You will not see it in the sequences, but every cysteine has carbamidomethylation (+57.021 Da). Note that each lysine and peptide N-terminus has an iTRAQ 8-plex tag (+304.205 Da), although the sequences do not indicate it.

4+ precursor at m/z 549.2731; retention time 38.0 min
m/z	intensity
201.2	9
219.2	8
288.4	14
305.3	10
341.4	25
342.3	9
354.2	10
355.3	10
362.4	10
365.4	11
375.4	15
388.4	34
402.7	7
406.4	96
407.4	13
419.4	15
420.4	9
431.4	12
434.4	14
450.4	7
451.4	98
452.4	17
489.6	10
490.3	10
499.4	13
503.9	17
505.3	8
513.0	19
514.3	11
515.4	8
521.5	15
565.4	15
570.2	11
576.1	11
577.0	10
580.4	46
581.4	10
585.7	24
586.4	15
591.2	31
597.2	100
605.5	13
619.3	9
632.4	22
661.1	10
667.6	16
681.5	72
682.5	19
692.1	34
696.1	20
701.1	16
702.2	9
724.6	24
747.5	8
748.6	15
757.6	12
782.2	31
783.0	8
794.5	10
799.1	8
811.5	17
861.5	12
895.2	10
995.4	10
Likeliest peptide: TPEDGGYSCEITEK
ID confidence: 0.99
PTMs: only the fixed ones; Molecular formula: C79[13C]14H148N22[15N]2O34S; Error: -4.0 ppm; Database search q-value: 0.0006; From protein: Microtubule-associated protein 1B (Map1b, P15205); Location: 1925-1938; Neutral mass: 2193.063 Da; Order not fixed by the main ion series: P2-E3, S8-E10
Assigned peaks: y1 451.4, y2 580.4, y3 681.5, y3²⁺ 341.4, y4 794.5, y8²⁺ 667.6, y9²⁺ 696.1, y10²⁺ 724.6, y11²⁺ 782.2, y13²⁺ 895.2, b1 406.4, b3 632.4, b4 747.5, b5²⁺ 402.7, b6 861.5, b7²⁺ 513.0, b10²⁺ 701.1, b11²⁺ 757.6, y1-NH3 434.4, b10-H2O²⁺ 692.1, b12-H2O²⁺ 799.1, b1 iso1 407.4, y1 iso1 452.4, y2 iso1 581.4, y3 iso1 682.5

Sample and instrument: The sample originates from Rattus rattus. Sample details: material: INS-1E insulinoma cells; strain: INS-1E. Proteins were subjected to digestion with trypsin. Data were collected with CID fragmentation on LTQ Orbitrap Velos. Fragment masses are of low resolution, good to about 0.5 m/z.